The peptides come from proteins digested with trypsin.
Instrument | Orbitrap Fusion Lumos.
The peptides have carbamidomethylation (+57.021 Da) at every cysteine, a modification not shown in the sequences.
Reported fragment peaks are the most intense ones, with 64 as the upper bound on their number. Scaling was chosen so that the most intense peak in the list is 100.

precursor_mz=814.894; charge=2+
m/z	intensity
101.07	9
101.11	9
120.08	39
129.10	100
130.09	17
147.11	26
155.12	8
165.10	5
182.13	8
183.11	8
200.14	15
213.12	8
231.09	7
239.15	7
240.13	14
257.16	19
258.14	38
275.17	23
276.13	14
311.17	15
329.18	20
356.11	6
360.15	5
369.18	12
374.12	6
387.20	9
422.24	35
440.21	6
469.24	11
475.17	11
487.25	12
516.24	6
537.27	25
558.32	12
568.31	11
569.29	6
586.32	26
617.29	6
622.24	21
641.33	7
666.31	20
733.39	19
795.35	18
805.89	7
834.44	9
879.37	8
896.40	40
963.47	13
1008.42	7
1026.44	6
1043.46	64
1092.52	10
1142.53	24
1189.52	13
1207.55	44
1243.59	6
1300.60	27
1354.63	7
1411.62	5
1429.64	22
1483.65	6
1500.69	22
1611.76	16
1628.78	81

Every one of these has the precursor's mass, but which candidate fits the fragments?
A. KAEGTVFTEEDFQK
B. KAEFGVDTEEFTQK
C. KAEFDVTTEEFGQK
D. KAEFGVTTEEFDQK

The answer is A.

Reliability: very strong
Fragment assignments:
- immonium Q, 101.07
- a1, 101.11
- immonium F, 120.08
- y1-H2O, 129.10
- y1-NH3, 130.09
- y1, 147.11
- b2-H2O, 182.13
- b2-NH3, 183.11
- b2, 200.14
- TE internal, 231.09
- y2-H2O, 257.16
- y2-NH3, 258.14
- y2, 275.17
- FQ internal, 276.13
- b3-H2O, 311.17
- b3, 329.18
- EED-H2O internal, 356.11
- b4-NH3, 369.18
- EED internal, 374.12
- y3, 422.24
- b5-H2O, 469.24
- TEED internal, 475.17
- b5, 487.25
- y4, 537.27
- a6, 558.32
- b6-H2O, 568.31
- b6-NH3, 569.29
- b6, 586.32
- y5, 666.31
- b7, 733.39
- y6, 795.35
- prec-H2O++, 805.89
- b8, 834.44
- y7-NH3, 879.37
- y7, 896.40
- b9, 963.47
- y8-NH3, 1026.44
- y8, 1043.46
- b10, 1092.52
- y9, 1142.53
- b11-H2O, 1189.52
- b11, 1207.55
- y10, 1243.59
- y11, 1300.60
- y12-H2O, 1411.62
- y12, 1429.64
- y13-NH3, 1483.65
- y13, 1500.69
- prec, 1628.78